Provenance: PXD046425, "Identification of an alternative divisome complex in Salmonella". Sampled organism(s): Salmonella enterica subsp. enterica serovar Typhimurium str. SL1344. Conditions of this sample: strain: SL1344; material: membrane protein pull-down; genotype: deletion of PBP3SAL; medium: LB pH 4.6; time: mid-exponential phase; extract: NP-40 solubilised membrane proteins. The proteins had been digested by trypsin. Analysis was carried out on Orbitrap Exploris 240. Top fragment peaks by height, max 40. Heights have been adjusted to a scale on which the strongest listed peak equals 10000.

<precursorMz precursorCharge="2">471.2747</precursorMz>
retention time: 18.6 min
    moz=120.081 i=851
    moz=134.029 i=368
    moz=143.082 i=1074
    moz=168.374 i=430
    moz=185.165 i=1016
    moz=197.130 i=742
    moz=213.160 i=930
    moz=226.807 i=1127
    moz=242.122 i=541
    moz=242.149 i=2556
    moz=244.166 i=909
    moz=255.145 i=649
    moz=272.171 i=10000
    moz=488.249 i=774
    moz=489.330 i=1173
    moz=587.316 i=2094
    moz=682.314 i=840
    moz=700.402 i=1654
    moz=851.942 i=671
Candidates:
  AAVIVTDPR | 99%
PTMs: none
Precursor mass error: +0.7 ppm
Backbone bonds with an ion: 5 of 8
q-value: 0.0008
Order not shown by the fragments: T6-D7, P8-R9
Peak assignments:
- y_2, 272.17
- y_4, 488.25
- y_5, 587.32
- y_6, 700.40
- b_2, 143.08
- b_3, 242.15
- y_2-NH3, 255.15
- VI-CO internal, 185.17
- VI internal, 213.16